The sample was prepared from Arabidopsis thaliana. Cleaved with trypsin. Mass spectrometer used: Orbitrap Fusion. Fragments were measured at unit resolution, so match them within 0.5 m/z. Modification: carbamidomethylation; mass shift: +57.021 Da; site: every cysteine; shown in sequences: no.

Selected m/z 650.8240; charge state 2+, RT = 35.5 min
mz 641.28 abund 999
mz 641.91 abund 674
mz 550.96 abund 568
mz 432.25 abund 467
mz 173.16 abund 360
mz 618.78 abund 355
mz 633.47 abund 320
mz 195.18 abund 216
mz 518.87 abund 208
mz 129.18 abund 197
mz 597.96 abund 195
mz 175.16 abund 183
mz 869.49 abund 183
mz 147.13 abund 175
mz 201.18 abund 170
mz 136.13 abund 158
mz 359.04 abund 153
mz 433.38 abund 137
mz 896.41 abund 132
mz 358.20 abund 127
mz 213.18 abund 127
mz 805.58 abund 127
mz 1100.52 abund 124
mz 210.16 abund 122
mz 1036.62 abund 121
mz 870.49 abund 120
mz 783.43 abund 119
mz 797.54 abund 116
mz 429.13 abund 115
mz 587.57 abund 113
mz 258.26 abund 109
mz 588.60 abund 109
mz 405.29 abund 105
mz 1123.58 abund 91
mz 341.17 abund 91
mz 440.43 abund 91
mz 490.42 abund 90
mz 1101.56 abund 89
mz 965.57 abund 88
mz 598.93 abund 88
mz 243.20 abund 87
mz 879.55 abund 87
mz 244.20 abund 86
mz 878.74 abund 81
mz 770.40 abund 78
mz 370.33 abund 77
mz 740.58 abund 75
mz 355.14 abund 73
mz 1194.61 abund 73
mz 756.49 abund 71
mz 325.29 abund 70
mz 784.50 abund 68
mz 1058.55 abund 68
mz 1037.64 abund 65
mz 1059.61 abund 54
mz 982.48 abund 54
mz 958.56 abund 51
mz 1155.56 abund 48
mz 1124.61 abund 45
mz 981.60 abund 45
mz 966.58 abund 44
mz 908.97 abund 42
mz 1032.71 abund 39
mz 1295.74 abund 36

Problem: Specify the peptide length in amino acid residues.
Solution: Its length is 12 residues.

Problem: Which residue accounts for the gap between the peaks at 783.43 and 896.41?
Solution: The gap amounts to 112.98; the matching residue is leucine or isoleucine (L/I) at residue mass 113.08.

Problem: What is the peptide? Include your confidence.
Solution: SIGM[+15.9949]IDHVPGMK (confidence 99%)

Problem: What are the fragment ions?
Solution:
y1: 147.13
y4: 432.25
y7: 783.43
y8: 896.41
y10: 1100.52
y10++: 550.96
b2: 201.18
b3: 258.26
b4: 405.29
b6: 633.47
b7: 770.40
b8: 869.49
y1-H2O: 129.18
y8-NH3: 879.55
a2: 173.16
parent-H2O++: 641.91
y4 13C: 433.38
y7 13C: 784.50
b8 13C: 870.49
y10 13C: 1101.56

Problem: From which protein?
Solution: Thiamine thiazole synthase, chloroplastic (THI1, Q38814), residues 247 to 258.

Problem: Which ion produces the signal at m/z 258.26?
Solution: It is b3 at m/z 258.26: the first 3 residues (SIG), charge 1+.

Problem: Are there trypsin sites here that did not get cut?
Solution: Count: 0.